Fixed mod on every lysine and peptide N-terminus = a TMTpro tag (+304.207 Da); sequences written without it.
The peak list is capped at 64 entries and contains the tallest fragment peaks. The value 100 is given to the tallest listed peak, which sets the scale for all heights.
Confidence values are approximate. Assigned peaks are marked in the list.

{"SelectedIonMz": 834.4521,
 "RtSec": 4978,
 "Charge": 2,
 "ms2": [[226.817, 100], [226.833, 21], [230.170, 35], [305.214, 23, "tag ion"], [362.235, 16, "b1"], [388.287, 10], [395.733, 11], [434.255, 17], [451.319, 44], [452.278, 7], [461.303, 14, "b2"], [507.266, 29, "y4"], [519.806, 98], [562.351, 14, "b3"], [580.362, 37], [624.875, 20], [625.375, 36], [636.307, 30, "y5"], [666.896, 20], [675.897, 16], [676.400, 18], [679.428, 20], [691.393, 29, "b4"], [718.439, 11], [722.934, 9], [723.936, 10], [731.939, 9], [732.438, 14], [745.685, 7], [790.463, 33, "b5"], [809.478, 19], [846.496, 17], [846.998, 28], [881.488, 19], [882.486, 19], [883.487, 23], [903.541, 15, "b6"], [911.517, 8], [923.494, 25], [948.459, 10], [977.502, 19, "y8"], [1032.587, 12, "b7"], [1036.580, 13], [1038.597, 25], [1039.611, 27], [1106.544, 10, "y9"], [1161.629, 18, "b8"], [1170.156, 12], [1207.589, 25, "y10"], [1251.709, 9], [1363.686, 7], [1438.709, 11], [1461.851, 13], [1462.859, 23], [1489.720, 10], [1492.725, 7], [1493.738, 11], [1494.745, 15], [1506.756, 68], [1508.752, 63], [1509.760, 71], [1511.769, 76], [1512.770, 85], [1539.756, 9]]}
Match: GVTEVLEEFNAR
Chance of being right: 99%
Alternatives: none
Error: +2.7 ppm
Explained intensity: 18%
Bonds covered: 8 of 11
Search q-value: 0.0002
Organism: Bdellovibrio bacteriovorus
Precursor neutral mass: 1666.890 Da

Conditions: This one is from Bdellovibrio bacteriovorus HD100. Experimental condition: strain: HD100 and K-12 MG1655; material: cell pellet; genotype: wild type; medium: Ca/HEPES buffer. Enzymatic digestion was performed using trypsin. These spectra were measured on Orbitrap Fusion Lumos.